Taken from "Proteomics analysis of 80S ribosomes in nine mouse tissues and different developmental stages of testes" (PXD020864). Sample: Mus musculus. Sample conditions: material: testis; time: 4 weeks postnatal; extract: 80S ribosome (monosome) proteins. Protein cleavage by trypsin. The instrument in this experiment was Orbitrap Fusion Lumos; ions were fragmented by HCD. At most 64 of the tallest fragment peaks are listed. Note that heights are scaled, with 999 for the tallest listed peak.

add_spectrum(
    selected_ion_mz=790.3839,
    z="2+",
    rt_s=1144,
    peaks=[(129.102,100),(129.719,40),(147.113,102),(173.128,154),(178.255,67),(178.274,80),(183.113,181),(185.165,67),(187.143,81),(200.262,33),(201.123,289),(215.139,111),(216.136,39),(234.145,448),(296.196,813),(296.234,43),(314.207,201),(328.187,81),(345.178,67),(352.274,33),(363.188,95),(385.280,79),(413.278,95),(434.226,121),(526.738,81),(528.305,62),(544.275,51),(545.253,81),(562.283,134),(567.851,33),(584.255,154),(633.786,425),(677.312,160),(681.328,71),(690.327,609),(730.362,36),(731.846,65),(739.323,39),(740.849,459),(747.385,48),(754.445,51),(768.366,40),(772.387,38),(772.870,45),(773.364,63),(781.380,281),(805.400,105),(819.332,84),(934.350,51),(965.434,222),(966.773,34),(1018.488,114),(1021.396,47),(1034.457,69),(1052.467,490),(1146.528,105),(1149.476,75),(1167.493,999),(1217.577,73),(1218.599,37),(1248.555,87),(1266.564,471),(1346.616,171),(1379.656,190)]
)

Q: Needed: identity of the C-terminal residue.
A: Lysine [K].

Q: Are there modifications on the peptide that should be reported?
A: Yes. Modification list: carbamidomethylation on C7.

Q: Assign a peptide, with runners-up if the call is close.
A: VTLVDSC(+57.02)KDQAESK (0.99)

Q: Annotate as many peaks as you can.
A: 129.102 [y1-H2O+], 147.113 [y1+], 173.128 [a2+], 183.113 [b2-H2O+], 187.143 [int(TL-CO)], 201.123 [b2+], 215.139 [int(TL)], 216.136 [y2-H2O+], 234.145 [y2+], 296.196 [b3-H2O+], 314.207 [b3+], 328.187 [int(LVD)], 345.178 [y3-H2O+], 363.188 [y3+], 385.280 [a4+], 413.278 [b4+], 434.226 [y4+], 526.738 [y9++], 528.305 [b5+], 544.275 [y5-H2O+], 545.253 [y5-NH3+], 562.283 [y5+], 584.255 [y10++], 633.786 [y11++], 677.312 [y6+], 681.328 [y12-H2O++], 690.327 [y12++], 731.846 [y13-H2O++], 740.849 [y13++], 781.380 [precursor-H2O++], 805.400 [y7+], 965.434 [y8+], 1018.488 [b9+], 1034.457 [y9-H2O+], 1052.467 [y9+], 1149.476 [y10-H2O+], 1167.493 [y10+], 1217.577 [b11+], 1248.555 [y11-H2O+], 1266.564 [y11+], 1346.616 [b12+], 1379.656 [y12+]

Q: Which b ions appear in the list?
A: b2, b3, b4, b5, b9, b11 and b12.

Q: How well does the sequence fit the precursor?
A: From the calculated m/z, 790.3852, an error of -1.7 ppm follows.

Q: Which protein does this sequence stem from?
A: Melanoma-associated antigen B4 (Mageb4, A2A9R3), residues 412 to 425.

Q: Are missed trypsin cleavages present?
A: 1, after K8.